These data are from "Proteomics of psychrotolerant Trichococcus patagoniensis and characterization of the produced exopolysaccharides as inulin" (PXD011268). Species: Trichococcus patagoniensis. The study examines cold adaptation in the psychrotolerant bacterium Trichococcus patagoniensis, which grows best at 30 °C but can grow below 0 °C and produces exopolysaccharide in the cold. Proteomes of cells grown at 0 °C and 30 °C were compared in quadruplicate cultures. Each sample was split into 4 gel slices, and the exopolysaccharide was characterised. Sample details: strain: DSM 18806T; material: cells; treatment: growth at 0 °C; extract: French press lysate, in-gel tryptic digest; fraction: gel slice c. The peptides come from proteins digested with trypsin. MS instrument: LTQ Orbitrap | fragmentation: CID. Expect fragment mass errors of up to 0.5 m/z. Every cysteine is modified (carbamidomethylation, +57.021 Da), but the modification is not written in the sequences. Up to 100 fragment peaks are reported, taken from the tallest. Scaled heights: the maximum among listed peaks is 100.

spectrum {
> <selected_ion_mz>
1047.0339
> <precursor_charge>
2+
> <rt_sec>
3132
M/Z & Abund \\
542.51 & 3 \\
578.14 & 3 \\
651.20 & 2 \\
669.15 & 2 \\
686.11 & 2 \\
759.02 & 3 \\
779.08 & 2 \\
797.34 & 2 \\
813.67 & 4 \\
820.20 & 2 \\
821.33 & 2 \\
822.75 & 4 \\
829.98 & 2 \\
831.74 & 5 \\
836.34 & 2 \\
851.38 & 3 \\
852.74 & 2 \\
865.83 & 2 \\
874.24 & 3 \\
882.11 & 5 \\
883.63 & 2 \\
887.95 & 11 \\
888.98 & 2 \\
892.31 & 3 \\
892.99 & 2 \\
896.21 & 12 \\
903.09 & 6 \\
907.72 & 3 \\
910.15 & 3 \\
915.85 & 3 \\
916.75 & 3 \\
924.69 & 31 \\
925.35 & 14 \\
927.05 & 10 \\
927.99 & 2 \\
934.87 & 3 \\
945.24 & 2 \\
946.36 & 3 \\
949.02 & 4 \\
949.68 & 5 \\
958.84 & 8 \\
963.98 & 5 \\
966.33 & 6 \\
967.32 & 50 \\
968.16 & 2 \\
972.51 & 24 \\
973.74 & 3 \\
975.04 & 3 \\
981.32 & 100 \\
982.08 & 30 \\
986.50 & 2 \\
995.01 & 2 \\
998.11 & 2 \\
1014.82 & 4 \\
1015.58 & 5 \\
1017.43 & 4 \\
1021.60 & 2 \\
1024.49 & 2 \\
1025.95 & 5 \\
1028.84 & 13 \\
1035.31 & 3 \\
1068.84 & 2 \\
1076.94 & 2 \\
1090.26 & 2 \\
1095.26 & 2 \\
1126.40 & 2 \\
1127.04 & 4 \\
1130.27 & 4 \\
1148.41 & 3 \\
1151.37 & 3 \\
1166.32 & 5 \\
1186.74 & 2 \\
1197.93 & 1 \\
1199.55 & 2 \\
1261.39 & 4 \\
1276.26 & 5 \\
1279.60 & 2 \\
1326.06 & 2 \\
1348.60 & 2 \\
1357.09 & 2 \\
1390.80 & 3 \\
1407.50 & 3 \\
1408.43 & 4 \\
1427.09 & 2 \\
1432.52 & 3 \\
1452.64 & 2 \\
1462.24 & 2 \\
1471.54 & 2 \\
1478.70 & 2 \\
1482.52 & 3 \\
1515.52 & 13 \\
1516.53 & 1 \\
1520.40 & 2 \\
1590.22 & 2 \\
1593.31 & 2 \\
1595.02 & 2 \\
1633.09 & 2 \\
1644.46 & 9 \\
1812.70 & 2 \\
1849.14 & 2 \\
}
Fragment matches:
- 578.14: y5
- 686.11: b7
- 896.21: b16^2+
- 910.15: b9-NH3
- 924.69: b17^2+
- 966.33: y8
- 972.51: b18-H2O^2+
- 981.32: b18^2+ or b10-NH3
- 1095.26: y9
- 1148.41: y10-H2O
- 1166.32: y10
- 1261.39: y11-H2O
- 1407.50: y12
- 1515.52: b14
- 1516.53: b14 13C
- 1644.46: b15
Suggested sequence: GAAWNSVQIAEKM(ox)IEM(ox)GLL [very strong, 99%]
Monoisotopic mass: 2092.0333 Da
Precursor error: +9.5 ppm
Explained intensity: 39%
Cleavages seen: 8 of 18
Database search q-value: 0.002
Protein: Aspartate-semialdehyde dehydrogenase (asd, A0A2T5IRF1)
Residues: 328-346
Precursor neutral mass: 2092.053 Da
Residues whose order the peaks leave open: G1-V7, Q8-I9, K12-I14